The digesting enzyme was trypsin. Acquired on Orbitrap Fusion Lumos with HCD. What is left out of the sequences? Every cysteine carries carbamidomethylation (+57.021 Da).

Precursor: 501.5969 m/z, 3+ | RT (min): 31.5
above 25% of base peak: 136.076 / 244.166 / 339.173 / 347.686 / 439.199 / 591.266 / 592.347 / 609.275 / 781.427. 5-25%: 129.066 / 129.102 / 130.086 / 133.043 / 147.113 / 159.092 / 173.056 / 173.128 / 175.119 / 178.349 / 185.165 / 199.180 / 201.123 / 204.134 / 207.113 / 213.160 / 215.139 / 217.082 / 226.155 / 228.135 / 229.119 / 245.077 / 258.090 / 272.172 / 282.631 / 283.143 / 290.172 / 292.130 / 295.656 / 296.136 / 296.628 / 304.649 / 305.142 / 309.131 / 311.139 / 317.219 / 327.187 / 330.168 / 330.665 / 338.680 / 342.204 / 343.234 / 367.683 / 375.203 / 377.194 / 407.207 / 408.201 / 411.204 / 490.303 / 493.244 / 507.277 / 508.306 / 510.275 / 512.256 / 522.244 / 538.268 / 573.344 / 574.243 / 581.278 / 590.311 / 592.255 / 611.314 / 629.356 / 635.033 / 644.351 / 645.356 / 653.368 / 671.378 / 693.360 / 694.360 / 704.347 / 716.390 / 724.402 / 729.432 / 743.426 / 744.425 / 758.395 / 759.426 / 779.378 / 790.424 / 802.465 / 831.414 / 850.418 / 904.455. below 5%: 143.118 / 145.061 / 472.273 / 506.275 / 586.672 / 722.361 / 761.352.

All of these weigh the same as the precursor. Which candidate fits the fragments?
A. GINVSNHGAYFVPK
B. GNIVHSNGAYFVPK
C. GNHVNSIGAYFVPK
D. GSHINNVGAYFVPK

C fits best.

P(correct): 99%
Explained peaks: 129.102 (y1-H2O), 130.086 (y1-NH3), 136.076 (Y immonium), 147.113 (y1), 226.155 (y2-H2O), 244.166 (y2), 292.130 (int. GAY), 296.136 (b6-H2O(2+)), 296.628 (b6-NH3(2+)), 305.142 (b6(2+)), 309.131 (b3), 327.187 (y5(2+)), 343.234 (y3), 408.201 (b4), 439.199 (int. GAYF), 490.303 (y4), 522.244 (b5), 581.278 (a6), 591.266 (b6-H2O), 592.255 (b6-NH3), 609.275 (b6), 653.368 (y5), 694.360 (a7), 704.347 (b7-H2O), 722.361 (b7), 724.402 (y6), 779.378 (b8), 781.427 (y7), 850.418 (b9)